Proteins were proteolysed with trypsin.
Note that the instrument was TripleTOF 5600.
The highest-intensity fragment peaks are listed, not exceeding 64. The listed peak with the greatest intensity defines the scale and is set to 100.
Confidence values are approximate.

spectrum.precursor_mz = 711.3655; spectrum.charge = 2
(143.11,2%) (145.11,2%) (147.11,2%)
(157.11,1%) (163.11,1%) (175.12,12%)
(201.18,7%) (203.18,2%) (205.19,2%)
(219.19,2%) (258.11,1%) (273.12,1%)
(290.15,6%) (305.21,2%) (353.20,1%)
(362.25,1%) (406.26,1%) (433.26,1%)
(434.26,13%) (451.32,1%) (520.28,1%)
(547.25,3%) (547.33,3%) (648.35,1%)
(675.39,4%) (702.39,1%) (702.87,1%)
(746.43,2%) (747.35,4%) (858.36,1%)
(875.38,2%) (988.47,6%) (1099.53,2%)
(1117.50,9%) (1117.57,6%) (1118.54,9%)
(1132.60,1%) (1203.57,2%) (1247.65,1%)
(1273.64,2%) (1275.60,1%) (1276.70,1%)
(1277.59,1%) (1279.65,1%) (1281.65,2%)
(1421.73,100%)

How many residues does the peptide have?
9 residues.

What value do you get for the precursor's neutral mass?
Mass (neutral) 1420.716 Da, computed as (m/z − 1.00728) × 2.

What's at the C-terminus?
Arginine, symbol R.

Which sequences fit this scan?
(+304.21)-ELQAEQEDR [99%]

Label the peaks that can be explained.
157.11 -> y1-H2O, 175.12 -> y1, 273.12 -> y2-NH3, 290.15 -> y2, 305.21 -> tag ion, 406.26 -> a1, 434.26 -> b1, 547.25 -> y4, 547.33 -> b2, 675.39 -> b3, 746.43 -> b4, 858.36 -> y7-NH3, 875.38 -> y7, 988.47 -> y8, 1132.60 -> b7